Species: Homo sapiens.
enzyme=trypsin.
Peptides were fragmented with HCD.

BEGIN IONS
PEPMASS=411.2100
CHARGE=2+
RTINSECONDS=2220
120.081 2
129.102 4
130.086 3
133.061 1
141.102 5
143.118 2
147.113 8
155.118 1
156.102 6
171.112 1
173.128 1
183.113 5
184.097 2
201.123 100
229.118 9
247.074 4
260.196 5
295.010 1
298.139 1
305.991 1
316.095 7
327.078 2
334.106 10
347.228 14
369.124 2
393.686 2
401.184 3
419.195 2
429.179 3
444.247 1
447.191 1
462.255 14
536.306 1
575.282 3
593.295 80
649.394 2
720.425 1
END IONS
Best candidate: DIMDSLK
Assignment confidence: 90%
Lower-ranked matches: EVMDSLK (5%)
The fragments do not clearly separate these candidates.
Modifications: none; Formula: C34H60N8O13S; Theoretical neutral mass: 820.4001 Da; Share of listed intensity explained: 85%
Fragment ions for the leading candidate: 129.102 is y(1)-H2O | 130.086 is y(1)-NH3 | 147.113 is y(1) | 201.123 is a(2) | 229.118 is b(2) | 247.074 is int. MD | 260.196 is y(2) | 316.095 is int. MDS-H2O | 334.106 is int. MDS | 347.228 is y(3) | 444.247 is y(4)-H2O | 447.191 is int. IMDS | 462.255 is y(4) | 575.282 is y(5)-H2O | 593.295 is y(5)